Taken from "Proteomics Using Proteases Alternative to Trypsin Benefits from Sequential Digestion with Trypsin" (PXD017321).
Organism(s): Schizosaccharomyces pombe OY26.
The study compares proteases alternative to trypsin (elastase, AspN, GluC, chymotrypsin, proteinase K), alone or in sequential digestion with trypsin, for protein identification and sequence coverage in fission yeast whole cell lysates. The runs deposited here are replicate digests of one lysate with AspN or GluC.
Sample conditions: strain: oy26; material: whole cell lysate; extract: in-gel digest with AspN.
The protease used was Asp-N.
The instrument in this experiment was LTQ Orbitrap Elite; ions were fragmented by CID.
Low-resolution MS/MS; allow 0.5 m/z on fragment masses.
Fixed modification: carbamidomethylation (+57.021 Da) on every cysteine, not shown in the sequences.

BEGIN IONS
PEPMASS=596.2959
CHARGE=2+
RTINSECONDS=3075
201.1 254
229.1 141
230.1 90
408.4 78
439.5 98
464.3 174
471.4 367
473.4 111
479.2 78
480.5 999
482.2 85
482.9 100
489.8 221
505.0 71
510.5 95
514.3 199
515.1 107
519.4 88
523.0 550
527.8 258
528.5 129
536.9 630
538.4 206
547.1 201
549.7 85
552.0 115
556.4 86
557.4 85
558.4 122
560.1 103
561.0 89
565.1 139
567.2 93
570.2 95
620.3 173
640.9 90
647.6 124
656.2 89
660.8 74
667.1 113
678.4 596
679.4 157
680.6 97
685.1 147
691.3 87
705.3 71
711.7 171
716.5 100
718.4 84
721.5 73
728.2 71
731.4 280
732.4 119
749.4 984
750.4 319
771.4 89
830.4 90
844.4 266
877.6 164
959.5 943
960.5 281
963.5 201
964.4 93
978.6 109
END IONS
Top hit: DLGGKSGTNEIT, high
Molecular formula: C48H82N14O21 | Cleavages seen: 7 of 11 | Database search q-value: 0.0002 | Taxon: Schizosaccharomyces pombe | Observed mass: 1190.577 Da | Residues whose order the peaks leave open: D1-L2, G3-K5, G7-T8
Matched peaks: 721.5 is y7, 963.5 is y10, 482.2 is y10 2+, 229.1 is b2, 471.4 is b5, 558.4 is b6, 716.5 is b8, 830.4 is b9, 959.5 is b10, 480.5 is b10 2+, 536.9 is b11 2+, 201.1 is a2, 960.5 is b10 isotope, 964.4 is y10 isotope